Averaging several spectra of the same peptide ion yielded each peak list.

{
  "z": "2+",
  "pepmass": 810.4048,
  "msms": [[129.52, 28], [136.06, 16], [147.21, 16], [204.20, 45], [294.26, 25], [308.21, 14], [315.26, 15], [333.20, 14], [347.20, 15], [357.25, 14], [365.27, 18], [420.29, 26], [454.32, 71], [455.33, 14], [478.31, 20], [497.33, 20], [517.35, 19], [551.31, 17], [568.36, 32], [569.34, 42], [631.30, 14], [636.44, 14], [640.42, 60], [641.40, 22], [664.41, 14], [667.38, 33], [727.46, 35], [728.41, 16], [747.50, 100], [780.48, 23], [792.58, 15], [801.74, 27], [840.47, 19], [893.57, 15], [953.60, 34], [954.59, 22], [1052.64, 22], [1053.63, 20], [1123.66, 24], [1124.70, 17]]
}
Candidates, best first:
  GTSGGHAVLISGYSEGK 99%
Formula: C69H110N20O25
Bond coverage: 10 of 16
Residues the ladder does not order: G1-H6, G12-Y13
Assignments:
136.06 Imm-Y
147.21 y(1)
204.20 y(2)
315.26 y(3)-H2O
333.20 y(3)
420.29 y(4)
497.33 b(6)
551.31 b(7)-NH3
568.36 b(7)
640.42 y(6)
641.40 y(6) iso1
667.38 b(8)
727.46 y(7)
728.41 y(7) iso1
780.48 b(9)
801.74 precursor-H2O^2+
840.47 y(8)
893.57 b(10)
953.60 y(9)
954.59 y(9) iso1
1052.64 y(10)
1123.66 y(11)
1124.70 y(11) iso1

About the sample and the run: The sample was obtained from Zea mays. Fragmentation by HCD. The fragment scans are low resolution (about ±0.5 m/z).